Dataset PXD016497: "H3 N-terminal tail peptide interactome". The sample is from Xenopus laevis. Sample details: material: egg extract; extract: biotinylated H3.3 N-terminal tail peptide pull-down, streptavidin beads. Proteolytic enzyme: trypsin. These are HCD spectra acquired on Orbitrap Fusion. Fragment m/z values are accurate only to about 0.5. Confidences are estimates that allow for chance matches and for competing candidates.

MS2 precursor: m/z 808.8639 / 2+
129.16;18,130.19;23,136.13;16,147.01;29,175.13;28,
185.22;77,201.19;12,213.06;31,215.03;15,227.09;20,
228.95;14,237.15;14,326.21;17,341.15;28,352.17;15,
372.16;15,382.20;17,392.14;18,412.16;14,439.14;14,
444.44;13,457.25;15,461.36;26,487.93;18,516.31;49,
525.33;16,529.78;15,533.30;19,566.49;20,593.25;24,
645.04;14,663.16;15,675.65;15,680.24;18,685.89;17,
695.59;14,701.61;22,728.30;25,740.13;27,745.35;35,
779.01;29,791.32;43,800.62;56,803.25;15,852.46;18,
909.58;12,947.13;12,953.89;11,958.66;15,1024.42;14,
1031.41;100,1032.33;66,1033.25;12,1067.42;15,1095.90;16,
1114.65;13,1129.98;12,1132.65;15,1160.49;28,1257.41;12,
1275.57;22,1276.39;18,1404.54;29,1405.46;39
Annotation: y1 at 175.13, y5 at 593.25, y9 at 1031.41, y9 2+ at 516.31, y10 at 1160.49, y11 at 1275.57, y12 at 1404.54, b2 at 213.06, b4 at 457.25, b9 at 1024.42, b4-H2O at 439.14, a2 at 185.22, y9 isotope at 1032.33, y11 isotope at 1276.39
Peptide candidates:
1) IVEDEPNNICEADR: 90%
Modified residues: none | Molecular formula: C65H105N19O27S | Share of listed intensity explained: 35% | Backbone bonds with an ion: 6 of 13 | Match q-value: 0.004 | Species: Xenopus laevis | Neutral mass: 1615.713 Da | Residues whose order the peaks leave open: I1-V2, P6-I9, C10-D13